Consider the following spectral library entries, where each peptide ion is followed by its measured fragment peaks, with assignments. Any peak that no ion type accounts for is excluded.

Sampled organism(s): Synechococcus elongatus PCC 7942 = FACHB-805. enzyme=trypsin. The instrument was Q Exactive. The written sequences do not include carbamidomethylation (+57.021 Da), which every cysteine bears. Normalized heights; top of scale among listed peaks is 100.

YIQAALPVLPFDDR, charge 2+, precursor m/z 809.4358
101.071 22 imm. Q
120.081 8 imm. F
136.076 48 imm. Y
169.133 7 int PV-CO
172.108 4 int QA-CO
175.119 30 y(1)
197.128 10 int PV
200.103 22 int QA
242.150 8 int IQ
249.159 32 a(2)
256.165 8 int AAL
271.140 23 int QAA
277.154 15 b(2)
290.146 40 y(2)
310.212 5 int LPV
313.187 7 int IQA
384.224 8 int IQAA
405.213 17 b(3)
476.250 9 b(4)
519.292 5 a(5)
547.287 10 b(5)
632.266 9 y(5)-NH3
649.293 18 y(5)
762.379 6 y(6)
958.498 100 y(8)
1071.582 17 y(9)
1142.618 17 y(10)
1213.655 14 y(11)
1341.718 5 y(12)
Match probability: 99%

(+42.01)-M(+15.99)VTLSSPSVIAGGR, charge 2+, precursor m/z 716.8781
158.092 3 y(1)-NH3
162.058 5 a(1)
173.128 8 int VT-CO
175.119 7 y(1)
183.113 5 int VT-H2O
185.092 3 int SP
187.144 6 int TL-CO
190.053 100 b(1)
197.128 4 int TL-H2O
201.123 14 int VT
215.139 4 int TL
261.125 4 a(2)
284.160 5 int PSV
289.121 14 b(2)
289.162 4 y(3)
326.170 4 b(3)-CH4SO
360.199 6 y(4)
372.158 42 b(3)-H2O
390.169 15 b(3)
473.283 5 y(5)
485.243 9 b(4)-H2O
756.436 34 y(8)
843.468 19 y(9)
930.499 51 y(10)
1043.583 19 y(11)
1144.631 14 y(12)
1243.700 5 y(13)
Match probability: 99%

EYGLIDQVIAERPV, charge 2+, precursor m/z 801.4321
101.071 7 imm. Q
136.076 37 imm. Y
143.118 19 int GL-CO
171.112 10 int GL
201.086 8 int AE
215.139 34 y(2)
228.135 8 int QV
244.093 19 int DQ
265.118 51 a(2)
275.102 77 b(2)-H2O
293.113 15 b(2)
332.124 21 b(3)-H2O
343.160 15 int DQV
350.134 54 b(3)
354.213 8 y(3)-NH3
357.189 7 int AER
371.240 26 y(3)
435.224 15 a(4)
445.208 25 b(4)-H2O
463.217 9 b(4)
470.270 7 int IAER
500.282 16 y(4)
571.319 59 y(5)
684.403 62 y(6)
783.471 33 y(7)
894.502 13 y(8)-NH3
911.530 45 y(8)
1009.531 7 y(9)-NH3
1026.557 100 y(9)
1139.641 60 y(10)
1309.750 25 y(12)
Match probability: 99%